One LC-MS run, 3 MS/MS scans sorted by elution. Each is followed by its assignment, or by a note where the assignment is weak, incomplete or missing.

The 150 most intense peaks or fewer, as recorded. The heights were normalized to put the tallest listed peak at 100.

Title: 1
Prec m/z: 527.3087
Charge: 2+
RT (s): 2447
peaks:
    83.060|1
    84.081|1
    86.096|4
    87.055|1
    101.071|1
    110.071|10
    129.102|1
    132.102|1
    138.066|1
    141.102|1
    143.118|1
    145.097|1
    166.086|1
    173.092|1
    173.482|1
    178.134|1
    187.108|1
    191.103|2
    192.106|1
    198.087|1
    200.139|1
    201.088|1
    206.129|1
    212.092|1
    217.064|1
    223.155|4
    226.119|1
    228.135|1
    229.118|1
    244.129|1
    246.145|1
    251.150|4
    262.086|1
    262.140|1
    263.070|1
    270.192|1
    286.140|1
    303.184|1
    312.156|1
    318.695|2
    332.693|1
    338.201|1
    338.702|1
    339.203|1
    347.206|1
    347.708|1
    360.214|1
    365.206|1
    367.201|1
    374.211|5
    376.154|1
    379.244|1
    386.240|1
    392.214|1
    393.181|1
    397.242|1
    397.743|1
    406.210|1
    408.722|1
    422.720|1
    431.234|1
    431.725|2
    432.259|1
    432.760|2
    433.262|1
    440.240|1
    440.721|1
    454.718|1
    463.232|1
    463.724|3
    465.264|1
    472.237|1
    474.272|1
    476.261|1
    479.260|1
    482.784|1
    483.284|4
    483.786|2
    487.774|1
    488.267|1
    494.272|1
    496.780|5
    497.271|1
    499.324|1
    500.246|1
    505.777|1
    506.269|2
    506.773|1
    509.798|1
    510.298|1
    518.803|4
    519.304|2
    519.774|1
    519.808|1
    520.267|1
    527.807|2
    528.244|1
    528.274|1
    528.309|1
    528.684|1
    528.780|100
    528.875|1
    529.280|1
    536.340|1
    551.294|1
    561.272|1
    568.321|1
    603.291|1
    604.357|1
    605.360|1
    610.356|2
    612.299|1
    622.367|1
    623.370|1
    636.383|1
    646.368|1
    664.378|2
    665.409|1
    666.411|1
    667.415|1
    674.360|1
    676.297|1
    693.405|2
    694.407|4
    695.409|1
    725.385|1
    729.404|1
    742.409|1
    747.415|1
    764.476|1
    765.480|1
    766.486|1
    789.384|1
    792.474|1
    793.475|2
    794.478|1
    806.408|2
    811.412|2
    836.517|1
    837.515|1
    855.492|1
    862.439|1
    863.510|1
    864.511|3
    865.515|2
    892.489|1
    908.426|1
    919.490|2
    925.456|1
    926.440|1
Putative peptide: no confident match
Part of the spectrum fits: RLPPASAVATA, charge 2, m/z 527.31; its peaks: 191.103 (y2), 262.140 (y3), 270.192 (b2), 622.367 (b6), 693.405 (b7), 792.474 (b8), 863.510 (b9)

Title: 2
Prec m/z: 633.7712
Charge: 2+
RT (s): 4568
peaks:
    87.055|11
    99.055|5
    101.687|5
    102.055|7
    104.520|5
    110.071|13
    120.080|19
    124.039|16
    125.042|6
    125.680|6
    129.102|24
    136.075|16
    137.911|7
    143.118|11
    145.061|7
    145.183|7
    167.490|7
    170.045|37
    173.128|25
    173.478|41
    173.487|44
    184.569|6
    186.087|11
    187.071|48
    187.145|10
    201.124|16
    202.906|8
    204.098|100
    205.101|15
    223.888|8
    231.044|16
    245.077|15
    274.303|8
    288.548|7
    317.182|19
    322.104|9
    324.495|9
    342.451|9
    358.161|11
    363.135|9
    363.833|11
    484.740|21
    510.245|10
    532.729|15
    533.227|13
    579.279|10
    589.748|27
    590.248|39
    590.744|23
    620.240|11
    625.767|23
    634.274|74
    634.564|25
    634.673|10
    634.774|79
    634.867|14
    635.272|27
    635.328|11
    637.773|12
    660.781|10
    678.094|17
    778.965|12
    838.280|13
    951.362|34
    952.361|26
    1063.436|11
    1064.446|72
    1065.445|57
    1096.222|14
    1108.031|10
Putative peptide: unidentified

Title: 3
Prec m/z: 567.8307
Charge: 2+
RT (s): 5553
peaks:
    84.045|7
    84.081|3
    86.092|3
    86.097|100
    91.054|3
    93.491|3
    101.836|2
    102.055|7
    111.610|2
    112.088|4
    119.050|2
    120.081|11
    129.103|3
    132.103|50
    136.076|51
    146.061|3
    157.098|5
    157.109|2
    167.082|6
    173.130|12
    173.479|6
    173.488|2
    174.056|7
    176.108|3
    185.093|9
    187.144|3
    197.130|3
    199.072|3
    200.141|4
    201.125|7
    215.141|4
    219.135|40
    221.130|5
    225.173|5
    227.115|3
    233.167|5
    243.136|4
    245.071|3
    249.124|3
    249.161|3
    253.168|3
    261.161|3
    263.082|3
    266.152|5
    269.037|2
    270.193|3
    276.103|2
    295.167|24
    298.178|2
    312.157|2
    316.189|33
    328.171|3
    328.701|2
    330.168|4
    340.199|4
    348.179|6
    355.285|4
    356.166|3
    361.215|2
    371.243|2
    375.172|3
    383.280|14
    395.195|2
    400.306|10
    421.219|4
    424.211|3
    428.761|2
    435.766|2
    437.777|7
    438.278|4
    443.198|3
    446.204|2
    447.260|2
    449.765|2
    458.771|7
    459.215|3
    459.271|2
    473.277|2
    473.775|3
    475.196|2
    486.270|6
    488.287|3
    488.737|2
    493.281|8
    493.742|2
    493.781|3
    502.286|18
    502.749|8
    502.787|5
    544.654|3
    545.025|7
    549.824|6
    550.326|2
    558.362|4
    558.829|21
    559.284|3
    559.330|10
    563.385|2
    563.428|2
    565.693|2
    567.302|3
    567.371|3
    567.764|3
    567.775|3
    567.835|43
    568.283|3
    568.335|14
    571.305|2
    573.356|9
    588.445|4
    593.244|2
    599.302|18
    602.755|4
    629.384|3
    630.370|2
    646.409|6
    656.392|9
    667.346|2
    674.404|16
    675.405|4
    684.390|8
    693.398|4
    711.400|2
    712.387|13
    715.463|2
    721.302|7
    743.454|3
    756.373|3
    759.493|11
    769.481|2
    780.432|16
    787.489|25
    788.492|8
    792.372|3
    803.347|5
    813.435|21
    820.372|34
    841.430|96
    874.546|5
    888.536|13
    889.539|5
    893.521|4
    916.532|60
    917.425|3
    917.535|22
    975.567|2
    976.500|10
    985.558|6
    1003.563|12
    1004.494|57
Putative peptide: unknown

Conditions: organism=Homo sapiens. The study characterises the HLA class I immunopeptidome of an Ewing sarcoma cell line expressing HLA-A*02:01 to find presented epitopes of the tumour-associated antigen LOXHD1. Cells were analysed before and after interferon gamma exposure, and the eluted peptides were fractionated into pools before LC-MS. Recorded for this sample: run type: fraction series; strain: SK-N-MC expressing HLA-A*02:01; material: cells; health: Ewing sarcoma; treatment: interferon gamma; dose: 100 IU/mL; time: 24 h; extract: HLA class I peptides (bb7.2 immunoprecipitation); fraction: 2. A protease was not used on the sample before the peptides were measured. Fragmentation: HCD; instrument: Orbitrap Fusion.